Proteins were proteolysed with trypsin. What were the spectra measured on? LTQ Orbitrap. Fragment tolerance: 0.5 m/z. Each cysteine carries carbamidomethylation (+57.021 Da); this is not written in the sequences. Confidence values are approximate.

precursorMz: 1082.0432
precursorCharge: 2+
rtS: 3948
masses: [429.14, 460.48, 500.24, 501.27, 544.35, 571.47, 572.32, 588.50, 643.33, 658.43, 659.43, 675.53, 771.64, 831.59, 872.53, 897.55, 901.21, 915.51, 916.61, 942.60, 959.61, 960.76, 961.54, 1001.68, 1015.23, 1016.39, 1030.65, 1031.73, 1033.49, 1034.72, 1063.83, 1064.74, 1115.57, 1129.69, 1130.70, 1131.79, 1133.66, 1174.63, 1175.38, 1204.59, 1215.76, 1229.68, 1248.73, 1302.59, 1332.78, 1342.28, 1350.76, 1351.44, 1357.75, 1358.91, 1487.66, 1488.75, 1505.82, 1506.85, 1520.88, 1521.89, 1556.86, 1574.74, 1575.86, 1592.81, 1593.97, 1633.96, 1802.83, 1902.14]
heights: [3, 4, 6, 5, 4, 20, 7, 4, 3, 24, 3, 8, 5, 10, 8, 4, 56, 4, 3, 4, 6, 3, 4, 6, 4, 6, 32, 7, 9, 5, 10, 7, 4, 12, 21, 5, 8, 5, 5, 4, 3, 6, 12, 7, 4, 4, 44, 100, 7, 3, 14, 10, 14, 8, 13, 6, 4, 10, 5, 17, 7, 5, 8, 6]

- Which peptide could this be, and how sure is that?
  AAGGSADIYQVEETLSPEVVK, 99%

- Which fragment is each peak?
  y5 at 571.47; y6 +S at 658.43; y7 +L at 771.64; y8 +T at 872.53; y9 +E at 1001.68; y10 +E at 1130.70; y11 +V at 1229.68; y12 +Q at 1357.75; y13 +Y at 1520.88; y14 +I at 1633.96; b8 at 643.33; b11 +YQV at 1033.49; b15 at 1505.82; b16 +S at 1592.81; b15-H2O at 1487.66; b16-H2O at 1574.74; y5 isotope at 572.32; y6 isotope at 659.43; y10 isotope at 1131.79; y12 isotope at 1358.91; b15 isotope at 1506.85; y13 isotope at 1521.89; b16 isotope at 1593.97

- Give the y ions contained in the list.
  y5, y6, y7, y8, y9, y10, y11, y12, y13 and y14.

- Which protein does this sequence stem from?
  Protoplast secreted protein 2 (PST2, Q12335), residues 28 to 48.

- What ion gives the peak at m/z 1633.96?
  The annotation at m/z 1633.96 is y14, which stands for the last 14 residues (IYQVEETLSPEVVK), charge 1+.